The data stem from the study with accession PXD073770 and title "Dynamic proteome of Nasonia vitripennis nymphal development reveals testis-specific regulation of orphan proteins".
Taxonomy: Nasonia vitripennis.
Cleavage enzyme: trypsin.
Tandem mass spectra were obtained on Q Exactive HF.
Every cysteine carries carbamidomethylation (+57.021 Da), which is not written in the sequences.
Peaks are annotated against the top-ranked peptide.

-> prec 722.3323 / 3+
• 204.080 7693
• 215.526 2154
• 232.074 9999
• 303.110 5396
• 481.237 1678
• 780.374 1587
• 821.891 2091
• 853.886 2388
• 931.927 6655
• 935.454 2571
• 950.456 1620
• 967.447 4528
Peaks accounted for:
  481.237 y4
  950.456 y8
  780.374 y14^2
  853.886 y15^2
  931.927 y17^2
  967.447 y18^2
  232.074 b2
  303.110 b3
  821.891 y15-CH4SO^2
  935.454 y18-CH4SO^2
  204.080 a2
Putative peptide: CAAGVM[+15.9949]VTASHNPKEDNGYK (very likely)
Monoisotopic mass: 2163.9677 Da | Matched intensity: 96% | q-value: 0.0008 | Organism: Nasonia vitripennis | Neutral mass: 2163.975 Da | Residues the ladder does not order: C1-A2, G4-V5, V7-N12, P13-D16, N17-K20